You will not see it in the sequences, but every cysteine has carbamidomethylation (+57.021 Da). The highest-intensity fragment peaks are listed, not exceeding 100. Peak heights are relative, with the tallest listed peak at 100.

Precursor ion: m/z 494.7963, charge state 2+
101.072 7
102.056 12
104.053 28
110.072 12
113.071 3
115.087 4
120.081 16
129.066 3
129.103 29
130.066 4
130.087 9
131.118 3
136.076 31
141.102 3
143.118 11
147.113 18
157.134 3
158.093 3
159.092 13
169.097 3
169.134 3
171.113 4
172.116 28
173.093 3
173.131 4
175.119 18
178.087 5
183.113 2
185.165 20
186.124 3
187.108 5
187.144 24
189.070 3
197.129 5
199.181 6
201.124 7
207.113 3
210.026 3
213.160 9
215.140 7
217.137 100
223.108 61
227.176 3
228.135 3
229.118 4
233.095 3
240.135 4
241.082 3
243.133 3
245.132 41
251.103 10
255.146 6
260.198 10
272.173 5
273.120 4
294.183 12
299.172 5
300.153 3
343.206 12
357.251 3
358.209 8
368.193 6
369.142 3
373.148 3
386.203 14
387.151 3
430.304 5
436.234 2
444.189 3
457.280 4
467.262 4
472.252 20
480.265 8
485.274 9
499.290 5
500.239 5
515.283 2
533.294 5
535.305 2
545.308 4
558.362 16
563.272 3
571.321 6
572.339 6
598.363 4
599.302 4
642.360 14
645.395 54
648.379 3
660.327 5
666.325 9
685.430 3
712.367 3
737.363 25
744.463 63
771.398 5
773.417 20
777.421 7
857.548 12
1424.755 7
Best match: MLVSGAGLIK
Reliability: 0.99
Could also be: none in contention
Precursor error: -0.6 ppm
Matched intensity: 37%
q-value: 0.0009
Protein: T-complex protein 1, zeta subunit, putative (Tb11.02.0750, Q386I7)
Protein positions: 48-57
Residues the ladder does not order: G5-A6, G7-L8
Peak labels: 147.113 is y1; 260.198 is y2; 430.304 is y4; 558.362 is y6; 645.395 is y7; 744.463 is y8; 857.548 is y9; 245.132 is b2; 129.103 is y1-H2O; 130.087 is y1-NH3; 217.137 is a2; 273.120 is internal SGAG; 299.172 is internal GAGL; 104.053 is imm(M)

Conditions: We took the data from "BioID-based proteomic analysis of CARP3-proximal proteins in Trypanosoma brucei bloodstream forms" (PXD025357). Species: Trypanosoma brucei. The enzyme used for digestion was trypsin. The peptides were measured on Q Exactive. These are deconvoluted peaks, so an ion of higher charge, the precursor included, can appear at its 1+ m/z.